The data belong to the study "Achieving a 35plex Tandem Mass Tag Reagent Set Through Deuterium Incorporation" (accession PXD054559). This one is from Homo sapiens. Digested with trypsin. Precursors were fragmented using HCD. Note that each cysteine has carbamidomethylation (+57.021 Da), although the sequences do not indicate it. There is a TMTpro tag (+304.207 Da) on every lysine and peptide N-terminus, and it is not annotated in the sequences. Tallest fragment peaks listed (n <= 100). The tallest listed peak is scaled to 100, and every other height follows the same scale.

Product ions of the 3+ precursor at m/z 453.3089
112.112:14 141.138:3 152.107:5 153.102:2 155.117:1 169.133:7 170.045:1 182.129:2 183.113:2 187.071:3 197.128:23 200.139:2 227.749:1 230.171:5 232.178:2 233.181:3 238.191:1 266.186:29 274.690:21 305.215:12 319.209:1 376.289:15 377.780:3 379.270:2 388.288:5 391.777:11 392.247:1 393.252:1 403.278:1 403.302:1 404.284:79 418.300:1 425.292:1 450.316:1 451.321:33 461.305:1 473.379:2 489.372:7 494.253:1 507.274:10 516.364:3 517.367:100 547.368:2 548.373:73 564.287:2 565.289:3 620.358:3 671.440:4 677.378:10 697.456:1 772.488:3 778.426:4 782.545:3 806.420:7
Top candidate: LVPPVPK (prob. 55%)
Precursor neutral mass: 1356.905 Da
Marked peaks:
VP-CO internal 169.133
VP internal 197.128
y2++ 274.690
intact tag 305.215
VPPV internal 393.252
b1 418.300
y1 451.321
a2 489.372
b2 517.367
y2 548.373